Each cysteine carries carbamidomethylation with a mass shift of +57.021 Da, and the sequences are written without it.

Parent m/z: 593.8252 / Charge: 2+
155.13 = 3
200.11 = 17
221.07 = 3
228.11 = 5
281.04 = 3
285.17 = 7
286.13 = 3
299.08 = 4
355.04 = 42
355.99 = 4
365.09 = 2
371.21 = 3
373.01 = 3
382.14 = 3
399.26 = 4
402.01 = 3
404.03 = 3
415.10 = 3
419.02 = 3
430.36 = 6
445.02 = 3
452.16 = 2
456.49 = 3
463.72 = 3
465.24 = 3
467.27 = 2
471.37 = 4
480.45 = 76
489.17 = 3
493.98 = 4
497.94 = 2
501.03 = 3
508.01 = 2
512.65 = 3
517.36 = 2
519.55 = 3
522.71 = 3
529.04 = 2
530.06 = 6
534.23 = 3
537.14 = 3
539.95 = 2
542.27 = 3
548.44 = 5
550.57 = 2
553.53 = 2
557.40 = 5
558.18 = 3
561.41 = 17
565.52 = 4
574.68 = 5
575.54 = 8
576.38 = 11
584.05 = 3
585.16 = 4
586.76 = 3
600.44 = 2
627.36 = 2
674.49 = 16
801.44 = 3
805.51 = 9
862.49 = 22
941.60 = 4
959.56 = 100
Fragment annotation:
m/z 430.36: y4
m/z 561.41: y5 +M
m/z 674.49: y6 +L
m/z 805.51: y7 +M
m/z 862.49: y8 +G
m/z 959.56: y9 +P
m/z 480.45: y9++
m/z 228.11: b2 +NL
m/z 941.60: y9-H2O
m/z 200.11: a2
Peptide matches: {"NLPGMLMAAIR": 0.99}
Mods: none
Chemical formula: C51H91N15O13S2
Calculated monoisotopic mass: 1185.6362 Da
Precursor error: -0.3 ppm

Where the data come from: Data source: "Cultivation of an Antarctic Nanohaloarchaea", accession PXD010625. Recorded for this sample: run type: fraction series; organism: Candidatus Nanohaloarchaeum antarcticus with Halorubrum lacusprofundi (enrichment co-culture); material: cells (whole cell protein extract); extract: SDS-PAGE gel slice, in-gel trypsin digest; fraction: gel slice 95-175 kDa. The protein sample was treated with trypsin for digestion. Acquisition instrument: Orbitrap Fusion Lumos. Fragment masses are of low resolution, good to about 0.5 m/z.